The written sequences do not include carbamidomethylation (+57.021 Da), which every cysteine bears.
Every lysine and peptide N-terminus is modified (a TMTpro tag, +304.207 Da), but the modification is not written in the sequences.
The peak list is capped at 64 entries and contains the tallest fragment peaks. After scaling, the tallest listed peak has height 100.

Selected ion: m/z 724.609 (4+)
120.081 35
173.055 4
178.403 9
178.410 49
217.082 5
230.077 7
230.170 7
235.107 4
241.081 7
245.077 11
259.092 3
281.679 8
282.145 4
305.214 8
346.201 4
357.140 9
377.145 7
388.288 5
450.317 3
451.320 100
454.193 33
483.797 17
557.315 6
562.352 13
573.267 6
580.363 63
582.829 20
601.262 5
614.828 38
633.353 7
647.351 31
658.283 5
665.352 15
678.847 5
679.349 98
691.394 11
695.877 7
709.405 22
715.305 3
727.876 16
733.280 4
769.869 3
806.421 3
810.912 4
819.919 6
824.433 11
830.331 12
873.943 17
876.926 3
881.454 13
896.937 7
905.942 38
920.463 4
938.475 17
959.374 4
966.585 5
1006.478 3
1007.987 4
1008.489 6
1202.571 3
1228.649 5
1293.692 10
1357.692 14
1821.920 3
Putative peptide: KNDM[+15.9949]DEPPSGDFGGDEEK, 0.99
Molecular formula: C104[13C]21H194N24[15N]6O45S
Calculated mass: 2894.4062 Da
Explained intensity: 75%
Backbone bonds with an ion: 13 of 17
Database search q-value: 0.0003
Protein's organism: Homo sapiens
Measured neutral mass: 2894.407 Da
Residues whose order the peaks leave open: K1-D3, P8-S9, G10-D11
Explained peaks:
ion	m/z
imm F	120.081
internal-GD	173.055
internal-DE-CO	217.082
internal-ND	230.077
internal-EE-H2O	241.081
internal-DE	245.077
internal-EE	259.092
y2-H2O 2+	281.679
internal-PPS	282.145
cleaved tag	305.214
y3-H2O 2+	346.201
internal-PSGD	357.140
internal-GDFG	377.145
y1	451.320
internal-PPSGD	454.193
b3 2+	483.797
b4 2+	557.315
y2-H2O	562.352
y2	580.363
internal-PPSGDF	601.262
b5 2+	614.828
b6 2+	679.349
y3-H2O	691.394
y3	709.405
b7 2+	727.876
y12 2+	769.869
y4-H2O	806.421
b9-H2O 2+	810.912
b9 2+	819.919
y4	824.433
y5	881.454
b11-H2O 2+	896.937
b11 2+	905.942
y6-H2O	920.463
y6	938.475
b3	966.585
b13 2+	1007.987
b13 2+ 13C	1008.489
b5	1228.649
b6-CH4SO	1293.692
b6	1357.692

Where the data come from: Derived from Homo sapiens. Recorded for this sample: strain: HCT116; material: cell lysate; extract: soluble fraction after 48-58 °C heat gradient; multiplexed treatments: water control, O-acetyl-ADP-ribose, ADP-ribose, nicotinamide, NAD, AMP (1 mM each). Proteins were cut into peptides with trypsin. Spectra were recorded on Orbitrap Fusion Lumos using HCD fragmentation.